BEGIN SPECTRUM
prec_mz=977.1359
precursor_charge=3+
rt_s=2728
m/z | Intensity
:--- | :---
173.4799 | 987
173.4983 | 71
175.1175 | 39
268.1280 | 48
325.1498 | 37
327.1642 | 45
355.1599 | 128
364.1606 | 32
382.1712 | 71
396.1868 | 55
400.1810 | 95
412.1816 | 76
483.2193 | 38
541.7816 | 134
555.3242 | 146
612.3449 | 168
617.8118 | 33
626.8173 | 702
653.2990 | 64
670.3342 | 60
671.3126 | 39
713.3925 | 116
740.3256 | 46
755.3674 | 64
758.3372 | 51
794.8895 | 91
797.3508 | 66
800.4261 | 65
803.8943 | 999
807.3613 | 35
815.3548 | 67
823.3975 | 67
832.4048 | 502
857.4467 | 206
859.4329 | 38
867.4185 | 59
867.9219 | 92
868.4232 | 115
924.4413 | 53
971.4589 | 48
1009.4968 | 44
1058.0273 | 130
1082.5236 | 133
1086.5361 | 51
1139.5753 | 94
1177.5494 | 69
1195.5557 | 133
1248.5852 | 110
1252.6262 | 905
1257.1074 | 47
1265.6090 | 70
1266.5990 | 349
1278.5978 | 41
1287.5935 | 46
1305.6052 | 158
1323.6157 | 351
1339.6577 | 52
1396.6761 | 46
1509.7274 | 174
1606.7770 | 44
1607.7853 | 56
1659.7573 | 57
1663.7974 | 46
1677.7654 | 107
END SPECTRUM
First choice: GPTGSP[Oxidation]GTSGPP[Oxidation]GLAGPP[Oxidation]GSP[Oxidation]GPQGSTGPP[Oxidation]GIR, medium, 65% or another sequence or form, very low, 35%
Neutral mass: 2928.386 Da
Explained peaks: y1 = 175.1175 | internal GPP[Oxidation] = 268.1280 | internal GPP[Oxidation]G = 325.1498 | internal SGPP[Oxidation] = 355.1599 | b5-H2O = 382.1712 | internal P[Oxidation]GPQ = 396.1868 | b5 = 400.1810 | y11²⁺ = 541.7816 | y5 = 555.3242 | y6 = 612.3449 | y13-H2O²⁺ = 617.8118 | y13²⁺ = 626.8173 | y14²⁺ = 670.3342 | y7 = 713.3925 | b9-H2O = 740.3256 | y16²⁺ = 755.3674 | b9 = 758.3372 | y17-H2O²⁺ = 794.8895 | y8 = 800.4261 | y17²⁺ = 803.8943 | b10 = 815.3548 | y18-H2O²⁺ = 823.3975 | y18²⁺ = 832.4048 | y9 = 857.4467 | y19²⁺ = 867.9219 | y19²⁺ 13C = 868.4232 | prec-NH3³⁺ = 971.4589 | y22²⁺ = 1009.4968 | y23²⁺ = 1058.0273 | y24²⁺ = 1086.5361 | y12 = 1139.5753 | b14-H2O = 1177.5494 | b14 = 1195.5557 | b15-H2O = 1248.5852 | y13 = 1252.6262 | y28-NH3²⁺ = 1257.1074 | y28²⁺ = 1265.6090 | b15 = 1266.5990 | b16-H2O = 1305.6052 | b16 = 1323.6157 | y14 = 1339.6577 | y15 = 1396.6761 | y16 = 1509.7274 | y17 = 1606.7770 | y17 13C = 1607.7853 | b20-H2O = 1659.7573 | y18 = 1663.7974 | b20 = 1677.7654

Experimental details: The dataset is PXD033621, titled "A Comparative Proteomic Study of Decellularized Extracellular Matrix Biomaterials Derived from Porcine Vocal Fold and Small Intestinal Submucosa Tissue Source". The biological source of the sample is Sus scrofa. Conditions of this sample: material: small intestinal submucosa; treatment: decellularized (commercial). Cleavage enzyme: trypsin. MS/MS acquired on Orbitrap Fusion.